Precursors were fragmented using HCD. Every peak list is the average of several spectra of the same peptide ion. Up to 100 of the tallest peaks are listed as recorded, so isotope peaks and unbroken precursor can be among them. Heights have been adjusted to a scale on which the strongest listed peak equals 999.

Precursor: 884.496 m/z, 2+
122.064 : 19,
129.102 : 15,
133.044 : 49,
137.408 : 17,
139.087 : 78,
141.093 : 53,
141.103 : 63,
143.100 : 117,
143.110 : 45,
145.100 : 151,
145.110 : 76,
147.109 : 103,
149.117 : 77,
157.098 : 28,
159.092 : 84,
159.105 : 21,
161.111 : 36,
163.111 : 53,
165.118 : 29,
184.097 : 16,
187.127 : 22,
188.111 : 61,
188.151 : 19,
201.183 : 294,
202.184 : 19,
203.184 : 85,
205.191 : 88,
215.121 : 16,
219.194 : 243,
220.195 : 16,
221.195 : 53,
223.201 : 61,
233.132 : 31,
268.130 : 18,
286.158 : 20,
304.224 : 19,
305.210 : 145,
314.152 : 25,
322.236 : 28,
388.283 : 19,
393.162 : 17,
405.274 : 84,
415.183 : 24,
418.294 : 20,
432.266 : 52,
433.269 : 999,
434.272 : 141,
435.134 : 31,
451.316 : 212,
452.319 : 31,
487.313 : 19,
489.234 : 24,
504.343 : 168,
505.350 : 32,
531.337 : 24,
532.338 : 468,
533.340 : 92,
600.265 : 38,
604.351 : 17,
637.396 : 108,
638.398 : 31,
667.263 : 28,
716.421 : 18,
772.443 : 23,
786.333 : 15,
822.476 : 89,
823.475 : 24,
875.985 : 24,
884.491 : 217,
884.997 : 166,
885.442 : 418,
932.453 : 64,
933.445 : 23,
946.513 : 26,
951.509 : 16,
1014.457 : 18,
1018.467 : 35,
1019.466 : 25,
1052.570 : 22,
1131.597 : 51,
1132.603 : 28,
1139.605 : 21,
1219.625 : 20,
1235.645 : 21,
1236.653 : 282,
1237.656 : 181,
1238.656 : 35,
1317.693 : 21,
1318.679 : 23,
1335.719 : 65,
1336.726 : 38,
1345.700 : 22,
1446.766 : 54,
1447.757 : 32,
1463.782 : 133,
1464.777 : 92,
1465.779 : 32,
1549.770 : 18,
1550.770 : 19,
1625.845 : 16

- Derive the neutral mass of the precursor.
  The value is 1766.977 Da, the product of (m/z − 1.00728) and 2.

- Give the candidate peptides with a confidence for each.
  1. [iTRAQ8plex]-QVPSTEGQWK[iTRAQ8plex] 0.99

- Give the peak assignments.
  159.092 [imm(W)] | 305.210 [tag ion] | 405.274 [a1] | 415.183 [int PSTE] | 433.269 [b1] | 434.272 [b1+i] | 451.316 [y1] | 452.319 [y1+i] | 504.343 [a2] | 505.350 [a2+i] | 532.338 [b2] | 533.340 [b2+i] | 600.265 [int PSTEGQ] | 637.396 [y2] | 638.398 [y2+i] | 716.421 [b4] | 822.476 [y4] | 823.475 [y4+i] | 875.985 [prec-NH3²⁺] | 884.491 [prec²⁺] | 884.997 [prec²⁺+i] | 946.513 [b6] | 951.509 [y5] | 1052.570 [y6] | 1131.597 [b8] | 1132.603 [b8+i] | 1139.605 [y7] | 1219.625 [y8-NH3] | 1236.653 [y8] | 1237.656 [y8+i] | 1238.656 [y8+2i] | 1317.693 [b9] | 1318.679 [y9-NH3] | 1335.719 [y9] | 1336.726 [y9+i]

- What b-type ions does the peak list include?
  b1, b2, b4, b6, b8 and b9.

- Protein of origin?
  Peptidase T (pepT, P29745), residues 24 to 33.

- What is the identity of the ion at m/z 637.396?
  The peak at m/z 637.396 is assigned to y2, which represents the last 2 residues (WK), charge 1+.

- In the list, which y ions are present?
  y1, y2, y4, y5, y6, y7, y8 and y9.